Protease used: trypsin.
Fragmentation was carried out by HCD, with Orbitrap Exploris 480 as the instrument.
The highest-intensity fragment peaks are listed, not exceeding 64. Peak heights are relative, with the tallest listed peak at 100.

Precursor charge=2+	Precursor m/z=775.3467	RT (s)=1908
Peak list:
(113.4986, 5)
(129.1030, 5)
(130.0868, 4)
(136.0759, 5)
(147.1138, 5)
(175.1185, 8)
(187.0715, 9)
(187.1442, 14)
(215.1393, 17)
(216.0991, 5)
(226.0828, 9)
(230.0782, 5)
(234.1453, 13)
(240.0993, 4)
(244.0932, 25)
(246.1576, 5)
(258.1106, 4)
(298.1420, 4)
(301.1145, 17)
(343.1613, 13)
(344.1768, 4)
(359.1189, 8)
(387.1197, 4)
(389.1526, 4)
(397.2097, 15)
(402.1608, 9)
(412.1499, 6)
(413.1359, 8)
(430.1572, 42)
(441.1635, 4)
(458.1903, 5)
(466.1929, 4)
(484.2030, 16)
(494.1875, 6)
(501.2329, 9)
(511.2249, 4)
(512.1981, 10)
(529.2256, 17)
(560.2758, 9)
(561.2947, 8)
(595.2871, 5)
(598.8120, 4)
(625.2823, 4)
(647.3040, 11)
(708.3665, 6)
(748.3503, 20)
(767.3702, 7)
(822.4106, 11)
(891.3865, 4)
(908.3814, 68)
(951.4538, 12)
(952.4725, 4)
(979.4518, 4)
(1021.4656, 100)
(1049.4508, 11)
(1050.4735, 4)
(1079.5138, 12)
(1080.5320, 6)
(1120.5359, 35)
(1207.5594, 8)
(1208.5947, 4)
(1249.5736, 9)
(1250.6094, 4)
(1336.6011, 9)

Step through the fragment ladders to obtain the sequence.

The neutral mass is 1548.679 Da for the 2+ precursor at m/z 775.3467.

y ladder from the C-terminus, baseline water + proton = 19.018:
y1 147.1138: +128.0960 = K
y2 234.1453: +87.0315 = S
y3 397.2097: +163.0644 = Y
y4 560.2758: +163.0661 = Y
y5 647.3040: +87.0282 = S
y6 748.3503: +101.0463 = T
y7 908.3814: +160.0311 = C(+57.02)
y8 1021.4656: +113.0842 = L/I
y9 1120.5359: +99.0703 = V
y10 1249.5736: +129.0377 = E
The whole peptide (MH+) lies 300.11 above the last y ion, matching possibly H + Y, or N + W

b fragments, read from the N-terminus, starting with one proton (1.007):
b(n) 187.0715: +186.0642 = possibly W, or A + D, or E + G
b(n) 301.1145: +114.0430 = N
b(n) 430.1572: +129.0427 = E
b(n) 529.2256: +99.0684 = V

These singly charged ions give only part of the sequence: <gap 186.0642>NEVLC[+57.0215]TSYYSK. Each L may be isoleucine.

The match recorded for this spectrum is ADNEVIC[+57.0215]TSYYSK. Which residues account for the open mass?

Gap 186.0642 -> AD (186.064)
Whole peptide: calculated 1548.677 Da, measured 1548.679.

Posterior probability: 99%
Labelled peaks: {"y8": 1021.4656, "y7": 908.3814, "b4": 430.1572, "y9": 1120.5359, "int. NE": 244.0932, "y6": 748.3503, "b3": 301.1145, "b5": 529.2256, "y3": 397.2097, "y2": 234.1453, "int. NEV": 343.1613, "y5": 647.3040, "b5-NH3": 512.1981, "b2": 187.0715, "a4": 402.1608, "y4": 560.2758, "int. NE-H2O": 226.0828, "a5": 501.2329, "y10": 1249.5736, "int. DNE": 359.1189, "b4-H2O": 412.1499, "int. DN": 230.0782, "int. NE-CO": 216.0991, "int. DNEV": 458.1903, "y1-H2O": 129.1030, "imm(Y)": 136.0759, "y1": 147.1138, "y1-NH3": 130.0868}
Probable second peptide in the scan: TLEQQENFSEVAR [z=2] - y1 175.1185, b2 215.1393, y2 246.1576, y6 708.3665, y7 822.4106, y8 951.4538, y9 1079.5138